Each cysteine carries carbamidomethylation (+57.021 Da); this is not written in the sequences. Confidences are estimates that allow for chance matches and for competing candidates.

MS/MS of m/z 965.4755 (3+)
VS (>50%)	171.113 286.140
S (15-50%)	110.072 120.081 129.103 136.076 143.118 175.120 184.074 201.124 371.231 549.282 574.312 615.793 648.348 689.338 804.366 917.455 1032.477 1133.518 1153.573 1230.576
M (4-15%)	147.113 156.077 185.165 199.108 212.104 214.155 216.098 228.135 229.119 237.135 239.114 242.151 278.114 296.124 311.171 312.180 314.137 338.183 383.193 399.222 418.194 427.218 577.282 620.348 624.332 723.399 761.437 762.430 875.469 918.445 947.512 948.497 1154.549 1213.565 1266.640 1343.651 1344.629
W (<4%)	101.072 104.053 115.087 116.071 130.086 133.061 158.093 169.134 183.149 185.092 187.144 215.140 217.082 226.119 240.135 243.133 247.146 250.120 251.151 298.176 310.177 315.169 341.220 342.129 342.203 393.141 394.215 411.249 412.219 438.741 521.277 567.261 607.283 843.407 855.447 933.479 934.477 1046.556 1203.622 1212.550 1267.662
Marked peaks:
* 175.120 = y1
* 312.180 = y2
* 411.249 = y3
* 574.312 = y4
* 689.338 = y5
* 804.366 = y6
* 917.455 = y7
* 1032.477 = y8
* 1133.518 = y9
* 567.261 = y9²⁺
* 1230.576 = y10
* 615.793 = y10²⁺
* 1343.651 = y11
* 171.113 = b2
* 286.140 = b3
* 399.222 = b4
* 947.512 = b9
* 1046.556 = b10
* 158.093 = y1-NH3
* 394.215 = y3-NH3
* 1212.550 = y10-H2O
* 1213.565 = y10-NH3
* 607.283 = y10-NH3²⁺
* 143.118 = a2
* 371.231 = a4
* 199.108 = internal-PT
* 201.124 = internal-VT
* 212.104 = internal-PN
* 217.082 = internal-TD
* 228.135 = internal-IN
* 229.119 = internal-LD
* 237.135 = internal-HV
* 239.114 = internal-TH
* 250.120 = internal-NY-CO
* 278.114 = internal-NY
* 296.124 = internal-PTD-H2O
* 311.171 = internal-PNV
* 314.137 = internal-PTD
* 315.169 = internal-NVT
* 338.183 = internal-VTH
* 342.203 = internal-LDI
* 393.141 = internal-NYD
* 412.219 = internal-PNVT
* 427.218 = internal-DLPT
* 549.282 = internal-PNVTH
* 648.348 = internal-PNVTHV
* 110.072 = imm(H)
* 136.076 = imm(Y)
Proposed sequence: GLDIPNVTHVINYDLPTDIDDYVHR
Assignment confidence: 90%
Explained intensity: 69%
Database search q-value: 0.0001
Taxon: Neurospora crassa
Neutral mass: 2893.405 Da
Order not shown by the fragments: G1-L2, P5-H9, I11-D14

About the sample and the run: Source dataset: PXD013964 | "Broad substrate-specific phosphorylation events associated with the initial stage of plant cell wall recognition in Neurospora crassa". This sample is of Neurospora crassa origin. Conditions of this sample: strain: FGSC 2489; genotype: wild type; medium: Vogel's salts, pre-grown on 2% sucrose; treatment: D-xylose; dose: 2 mM; time: 2 minute. Cleavage enzyme: trypsin. Source instrument: Q Exactive.